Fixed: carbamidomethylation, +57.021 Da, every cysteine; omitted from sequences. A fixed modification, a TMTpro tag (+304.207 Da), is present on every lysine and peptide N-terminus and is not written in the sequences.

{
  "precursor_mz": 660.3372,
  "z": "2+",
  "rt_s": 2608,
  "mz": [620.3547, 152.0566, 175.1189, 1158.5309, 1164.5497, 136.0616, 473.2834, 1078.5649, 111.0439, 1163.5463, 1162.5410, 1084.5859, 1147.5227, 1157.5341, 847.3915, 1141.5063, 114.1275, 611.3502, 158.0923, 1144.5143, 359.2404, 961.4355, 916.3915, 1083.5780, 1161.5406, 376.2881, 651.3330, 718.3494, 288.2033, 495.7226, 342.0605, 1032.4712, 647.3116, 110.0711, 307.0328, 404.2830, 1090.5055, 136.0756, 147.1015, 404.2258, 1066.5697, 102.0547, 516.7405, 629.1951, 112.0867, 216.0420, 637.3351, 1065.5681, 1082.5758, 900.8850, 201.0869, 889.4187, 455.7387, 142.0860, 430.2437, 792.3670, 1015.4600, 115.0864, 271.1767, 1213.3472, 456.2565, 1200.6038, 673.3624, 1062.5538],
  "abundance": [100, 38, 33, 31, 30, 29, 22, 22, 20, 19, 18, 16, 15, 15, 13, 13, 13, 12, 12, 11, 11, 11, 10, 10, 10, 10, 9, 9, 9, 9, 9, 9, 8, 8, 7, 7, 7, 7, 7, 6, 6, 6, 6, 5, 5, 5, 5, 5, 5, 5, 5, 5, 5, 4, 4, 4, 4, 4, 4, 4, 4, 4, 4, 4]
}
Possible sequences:
- VY(ph)AENAIR, probability 99%
Mods: phosphorylation on Y2
Monoisotopic mass: 1318.6607 Da
Bond coverage: 7 of 7
Organism: Homo sapiens
Assignments: {"102.05": "Imm-E", "112.09": "Imm-R-17", "136.08": "Imm-Y", "158.09": "y1-17", "175.12": "y1", "216.04": "Imm-Y(ph)", "271.18": "y2-17", "288.20": "y2", "359.24": "y3", "376.29": "a1", "404.28": "b1", "456.26": "y4-17", "473.28": "y4", "611.35": "precursor-98^2+", "647.31": "b2", "651.33": "precursor-18^2+", "673.36": "y6", "718.35": "b3", "847.39": "b4", "916.39": "y7", "961.44": "b5", "1032.47": "b6"}

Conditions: The analysed material came from Homo sapiens. Conditions of this sample: strain: SU.86.86; material: pancreatic cancer cells. Proteins were digested with trypsin. Precursors were fragmented using HCD; instrument: Orbitrap Exploris 480.